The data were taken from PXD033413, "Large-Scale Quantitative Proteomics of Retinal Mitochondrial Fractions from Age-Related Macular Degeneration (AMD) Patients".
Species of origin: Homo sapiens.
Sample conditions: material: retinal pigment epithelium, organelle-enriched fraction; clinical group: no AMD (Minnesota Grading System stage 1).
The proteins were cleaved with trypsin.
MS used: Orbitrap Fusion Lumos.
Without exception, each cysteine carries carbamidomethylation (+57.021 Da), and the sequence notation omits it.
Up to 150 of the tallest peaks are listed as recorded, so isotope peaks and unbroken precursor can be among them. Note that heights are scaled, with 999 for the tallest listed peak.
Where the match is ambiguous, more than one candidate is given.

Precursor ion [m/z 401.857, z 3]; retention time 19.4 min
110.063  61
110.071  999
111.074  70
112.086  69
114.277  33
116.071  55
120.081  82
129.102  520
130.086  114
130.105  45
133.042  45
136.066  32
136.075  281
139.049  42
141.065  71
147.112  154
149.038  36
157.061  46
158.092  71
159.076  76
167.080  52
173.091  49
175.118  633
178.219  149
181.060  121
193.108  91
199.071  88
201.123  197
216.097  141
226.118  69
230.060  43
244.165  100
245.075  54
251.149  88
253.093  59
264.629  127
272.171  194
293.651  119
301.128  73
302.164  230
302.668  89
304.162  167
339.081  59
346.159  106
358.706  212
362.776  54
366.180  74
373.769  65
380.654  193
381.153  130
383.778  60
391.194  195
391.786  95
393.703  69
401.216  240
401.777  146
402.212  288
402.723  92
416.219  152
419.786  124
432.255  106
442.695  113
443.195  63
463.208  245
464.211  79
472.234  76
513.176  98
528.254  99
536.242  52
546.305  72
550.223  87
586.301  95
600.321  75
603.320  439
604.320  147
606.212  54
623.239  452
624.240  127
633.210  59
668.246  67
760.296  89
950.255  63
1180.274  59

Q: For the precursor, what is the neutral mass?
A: 1202.549 Da, the result of (m/z minus 1.00728) times 3.

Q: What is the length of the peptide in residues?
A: It has 10 residues.

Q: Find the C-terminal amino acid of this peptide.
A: Arginine (R)

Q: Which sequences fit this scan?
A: NEEDIGNKER
How sure: firm

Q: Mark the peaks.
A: 112.086 (imm(R-NH3)), 158.092 (y1-NH3), 175.118 (y1), 216.097 (a2), 293.651 (y5-NH3 2+), 302.164 (y5 2+), 302.668 (y5 2+ M+1), 304.162 (y2), 358.706 (y6 2+), 416.219 (y7 2+), 432.255 (y3), 546.305 (y4), 603.320 (y5), 604.320 (y5 M+1)

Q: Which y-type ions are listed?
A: y1, y2, y3, y4, y5, y6 and y7.

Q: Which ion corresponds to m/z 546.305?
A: m/z 546.305, ion y4, the last 4 residues (NKER), charge 1+.